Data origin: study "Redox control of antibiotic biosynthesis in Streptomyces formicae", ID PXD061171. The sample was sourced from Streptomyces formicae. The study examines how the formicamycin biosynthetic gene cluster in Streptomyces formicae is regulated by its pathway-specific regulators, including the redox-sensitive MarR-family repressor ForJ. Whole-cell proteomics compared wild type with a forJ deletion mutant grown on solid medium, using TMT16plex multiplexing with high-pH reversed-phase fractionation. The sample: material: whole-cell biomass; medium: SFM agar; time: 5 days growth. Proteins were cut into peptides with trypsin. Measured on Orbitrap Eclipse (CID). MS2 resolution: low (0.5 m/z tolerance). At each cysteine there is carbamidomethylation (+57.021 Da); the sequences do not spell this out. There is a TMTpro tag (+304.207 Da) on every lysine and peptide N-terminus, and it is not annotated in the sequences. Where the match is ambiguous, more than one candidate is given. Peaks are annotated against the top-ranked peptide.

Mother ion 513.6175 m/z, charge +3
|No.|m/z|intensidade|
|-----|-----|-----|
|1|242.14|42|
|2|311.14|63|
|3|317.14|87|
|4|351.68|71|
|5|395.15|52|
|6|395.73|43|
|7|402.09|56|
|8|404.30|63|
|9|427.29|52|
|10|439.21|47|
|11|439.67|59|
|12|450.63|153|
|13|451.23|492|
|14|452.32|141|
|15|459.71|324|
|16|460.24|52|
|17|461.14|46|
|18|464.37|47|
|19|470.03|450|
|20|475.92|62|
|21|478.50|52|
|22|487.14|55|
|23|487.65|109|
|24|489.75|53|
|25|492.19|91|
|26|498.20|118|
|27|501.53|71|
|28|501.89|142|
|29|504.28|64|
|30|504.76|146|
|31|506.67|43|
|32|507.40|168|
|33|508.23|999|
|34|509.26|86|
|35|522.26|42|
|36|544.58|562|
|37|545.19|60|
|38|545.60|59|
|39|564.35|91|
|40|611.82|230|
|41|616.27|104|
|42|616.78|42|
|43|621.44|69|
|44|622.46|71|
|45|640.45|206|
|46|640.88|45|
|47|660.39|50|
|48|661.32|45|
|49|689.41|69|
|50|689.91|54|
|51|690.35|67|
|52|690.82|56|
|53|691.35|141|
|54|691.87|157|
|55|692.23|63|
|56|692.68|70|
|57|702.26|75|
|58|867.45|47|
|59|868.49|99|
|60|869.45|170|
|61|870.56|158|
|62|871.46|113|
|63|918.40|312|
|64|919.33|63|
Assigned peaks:
- y(2), 508.23
- y(7) 2+ or b(7) 2+, 544.58
- y(1), 451.23
- b(5) 2+, 459.71
- b(5), 918.40
- b(6)-H2O 2+, 507.40
- b(5)-H2O 2+, 450.63
- y(2) 13C, 509.26
- b(3), 702.26
- y(3), 621.44
- b(5) 13C, 919.33
Possible identities:
1. M(+15.99)SYTDLGK (very high)
Formula: C55[13C]14H113N11[15N]4O21S | Cleavages seen: 4 of 7 | Measured neutral mass: 1537.831 Da